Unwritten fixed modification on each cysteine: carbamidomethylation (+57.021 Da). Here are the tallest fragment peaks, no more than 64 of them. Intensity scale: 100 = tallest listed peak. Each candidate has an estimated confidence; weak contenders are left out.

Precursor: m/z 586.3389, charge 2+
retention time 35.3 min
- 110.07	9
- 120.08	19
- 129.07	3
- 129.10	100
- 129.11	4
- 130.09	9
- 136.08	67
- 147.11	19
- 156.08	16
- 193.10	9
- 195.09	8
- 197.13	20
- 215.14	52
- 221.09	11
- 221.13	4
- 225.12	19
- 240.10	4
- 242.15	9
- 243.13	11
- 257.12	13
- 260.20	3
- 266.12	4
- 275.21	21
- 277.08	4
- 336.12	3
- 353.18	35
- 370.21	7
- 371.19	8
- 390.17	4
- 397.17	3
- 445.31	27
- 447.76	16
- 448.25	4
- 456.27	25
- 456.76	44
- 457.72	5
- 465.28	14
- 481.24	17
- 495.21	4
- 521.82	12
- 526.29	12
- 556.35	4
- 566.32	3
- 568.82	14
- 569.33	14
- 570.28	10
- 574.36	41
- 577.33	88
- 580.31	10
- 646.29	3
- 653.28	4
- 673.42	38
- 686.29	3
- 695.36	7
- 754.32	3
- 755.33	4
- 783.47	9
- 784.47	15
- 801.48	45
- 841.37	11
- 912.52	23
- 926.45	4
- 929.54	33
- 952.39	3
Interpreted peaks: 147.11 y1 +K, 275.21 y2 +K, 445.31 y4 +GL, 574.36 y5 +E, 673.42 y6 +V, 801.48 y7 +Q, 929.54 y8 +Q, 465.28 y8++, 521.82 y9++ +L, 243.13 b2 +EL, 371.19 b3 +Q, 129.10 y1-H2O, 130.09 y1-NH3, 556.35 y5-H2O, 783.47 y7-H2O, 784.47 y7-NH3, 912.52 y8-NH3, 456.27 y8-H2O++, 456.76 y8-NH3++, 225.12 b2-H2O, 353.18 b3-H2O, 481.24 b4-H2O, 580.31 b5-H2O, 215.14 a2, 577.33 parent-H2O++, 242.15 LQ internal, 257.12 QQ internal, 370.21 LQQ internal
Peptide call: ELQQVEGLKK
How sure: secure
Competing matches: nothing close
Formula: C51H90N14O17
Calculated mass: 1170.6608 Da
Protein match: RUN and FYVE domain-containing protein 1 (RUFY1, Q96T51)
Location: 578-587
Organism: Homo sapiens
Residues the ladder does not order: G7-L8

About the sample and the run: The sample derives from Homo sapiens. Ion dissociation was performed by HCD.